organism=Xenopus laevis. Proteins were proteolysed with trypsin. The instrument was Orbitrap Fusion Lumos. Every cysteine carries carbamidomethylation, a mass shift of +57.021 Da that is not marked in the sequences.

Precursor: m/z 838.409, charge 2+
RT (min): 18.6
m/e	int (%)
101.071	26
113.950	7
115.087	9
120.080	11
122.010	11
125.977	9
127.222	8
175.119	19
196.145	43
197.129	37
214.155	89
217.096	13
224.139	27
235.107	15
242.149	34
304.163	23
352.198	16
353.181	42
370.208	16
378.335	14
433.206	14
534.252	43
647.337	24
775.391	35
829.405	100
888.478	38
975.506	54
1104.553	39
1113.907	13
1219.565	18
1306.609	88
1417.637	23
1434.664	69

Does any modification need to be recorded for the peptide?
No reportable modification.

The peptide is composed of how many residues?
14 residues.

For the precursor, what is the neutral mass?
Applying (m/z − 1.00728) × 2 yields 1674.803 Da.

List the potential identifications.
QIQSDESLQLTEER - high

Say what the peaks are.
- 101.071: a1
- 175.119: y1
- 214.155: a2
- 224.139: b2-18
- 242.149: b2
- 304.163: y2
- 352.198: b3-18
- 353.181: b3-17
- 370.208: b3
- 433.206: y3
- 534.252: y4
- 647.337: y5
- 775.391: y6
- 829.405: prec-18(2+)
- 888.478: y7
- 975.506: y8
- 1104.553: y9
- 1219.565: y10
- 1306.609: y11
- 1417.637: y12-17
- 1434.664: y12